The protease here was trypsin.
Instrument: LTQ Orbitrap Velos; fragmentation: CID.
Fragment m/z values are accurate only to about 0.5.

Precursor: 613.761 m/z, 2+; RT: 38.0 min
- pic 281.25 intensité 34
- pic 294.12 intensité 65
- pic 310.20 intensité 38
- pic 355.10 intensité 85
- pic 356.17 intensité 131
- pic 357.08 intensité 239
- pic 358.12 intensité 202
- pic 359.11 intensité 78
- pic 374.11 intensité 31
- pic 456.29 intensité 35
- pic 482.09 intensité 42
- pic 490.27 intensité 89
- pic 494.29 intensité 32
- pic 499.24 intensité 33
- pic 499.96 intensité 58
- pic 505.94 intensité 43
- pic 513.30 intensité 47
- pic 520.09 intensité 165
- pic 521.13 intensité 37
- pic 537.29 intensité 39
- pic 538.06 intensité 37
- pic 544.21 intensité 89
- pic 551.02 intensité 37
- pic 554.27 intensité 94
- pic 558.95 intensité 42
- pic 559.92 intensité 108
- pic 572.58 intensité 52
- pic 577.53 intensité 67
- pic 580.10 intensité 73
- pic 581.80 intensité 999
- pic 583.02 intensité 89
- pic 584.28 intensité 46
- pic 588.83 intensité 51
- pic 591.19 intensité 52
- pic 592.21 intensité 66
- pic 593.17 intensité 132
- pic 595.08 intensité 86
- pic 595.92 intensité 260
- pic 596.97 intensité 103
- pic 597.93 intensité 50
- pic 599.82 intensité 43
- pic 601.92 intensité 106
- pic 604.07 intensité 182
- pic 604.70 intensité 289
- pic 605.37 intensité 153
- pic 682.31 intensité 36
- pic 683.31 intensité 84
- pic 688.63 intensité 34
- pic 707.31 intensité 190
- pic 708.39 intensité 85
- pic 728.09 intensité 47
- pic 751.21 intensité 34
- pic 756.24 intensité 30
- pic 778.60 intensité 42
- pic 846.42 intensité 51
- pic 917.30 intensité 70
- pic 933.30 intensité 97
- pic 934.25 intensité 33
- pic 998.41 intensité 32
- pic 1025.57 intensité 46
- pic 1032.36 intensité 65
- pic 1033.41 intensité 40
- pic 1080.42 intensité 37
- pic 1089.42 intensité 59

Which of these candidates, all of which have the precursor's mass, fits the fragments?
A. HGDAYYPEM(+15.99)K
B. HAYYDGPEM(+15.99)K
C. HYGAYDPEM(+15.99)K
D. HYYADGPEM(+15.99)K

HGDAYYPEM(+15.99)K, candidate A. A count of matched b and y ions gives 12 for A, 7 for B, 8 for C and 7 for D.

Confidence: firm
Peak labels: 294.12: y2, 310.20: b3, 544.21: b5, 604.70: parent-H2O^2, 683.31: y5, 707.31: b6, 708.39: b6 M+1, 846.42: y6, 933.30: b8, 934.25: b8 M+1, 1032.36: y8, 1033.41: y8 M+1, 1080.42: b9, 1089.42: y9